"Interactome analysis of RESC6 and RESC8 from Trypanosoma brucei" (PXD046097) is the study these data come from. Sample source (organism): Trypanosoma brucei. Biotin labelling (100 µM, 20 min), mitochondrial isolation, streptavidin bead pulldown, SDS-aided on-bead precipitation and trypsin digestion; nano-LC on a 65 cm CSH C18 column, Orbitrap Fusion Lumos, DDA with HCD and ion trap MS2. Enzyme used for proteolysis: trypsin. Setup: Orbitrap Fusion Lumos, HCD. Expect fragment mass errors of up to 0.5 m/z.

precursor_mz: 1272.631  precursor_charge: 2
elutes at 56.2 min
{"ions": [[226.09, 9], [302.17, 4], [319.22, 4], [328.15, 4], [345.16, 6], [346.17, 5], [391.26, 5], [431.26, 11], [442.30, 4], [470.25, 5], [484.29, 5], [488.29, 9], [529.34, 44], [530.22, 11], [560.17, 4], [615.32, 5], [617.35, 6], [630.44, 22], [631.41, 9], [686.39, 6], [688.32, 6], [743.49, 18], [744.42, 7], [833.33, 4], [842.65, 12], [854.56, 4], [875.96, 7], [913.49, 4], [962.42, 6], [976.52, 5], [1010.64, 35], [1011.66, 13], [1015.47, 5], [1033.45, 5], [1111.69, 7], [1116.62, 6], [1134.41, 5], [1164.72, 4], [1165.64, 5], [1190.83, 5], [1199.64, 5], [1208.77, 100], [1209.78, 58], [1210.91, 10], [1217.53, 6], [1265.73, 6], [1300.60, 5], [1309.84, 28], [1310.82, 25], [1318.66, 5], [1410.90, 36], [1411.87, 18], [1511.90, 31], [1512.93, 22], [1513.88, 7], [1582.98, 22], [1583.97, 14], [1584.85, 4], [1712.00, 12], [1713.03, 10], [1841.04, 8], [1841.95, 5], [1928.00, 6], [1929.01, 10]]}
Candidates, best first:
  GPAFDESEEATTTPTPAVLTPLSGR, probability 99%
Modifications: none
Calculated mass: 2543.2391 Da
Intensity explained: 85%
Bond coverage: 18 of 24
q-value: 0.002
From protein: Uncharacterized protein (Tb10.26.0630, Q389K6)
Taxon: Trypanosoma brucei
Observed mass: 2543.247 Da
Order not shown by the fragments: G1-A3, F4-D5, P21-L22, S23-R25
Peak identities: b3 (226.09) | y3-NH3 (302.17) | y3 (319.22) | a4 (345.16) | b5-H2O (470.25) | b5 (488.29) | y5 (529.34) | y5 13C (530.22) | b6 (617.35) | y6 (630.44) | y6 13C (631.41) | b7-H2O (686.39) | y7 (743.49) | y7 13C (744.42) | b8 (833.33) | y8 (842.65) | y9 (913.49) | b9 (962.42) | y10 (1010.64) | y10 13C (1011.66) | b10-H2O (1015.47) | b10 (1033.45) | y11 (1111.69) | b11-H2O (1116.62) | b11 (1134.41) | y12-H2O (1190.83) | y12 (1208.77) | y12 13C (1209.78) | b12-H2O (1217.53) | y13 (1309.84) | y13 13C (1310.82) | b13-H2O (1318.66) | y14 (1410.90) | y14 13C (1411.87) | y15 (1511.90) | y15 13C (1512.93) | y16 (1582.98) | y16 13C (1583.97) | y17 (1712.00) | y17 13C (1713.03) | y18 (1841.04) | y18 13C (1841.95) | y19 (1928.00)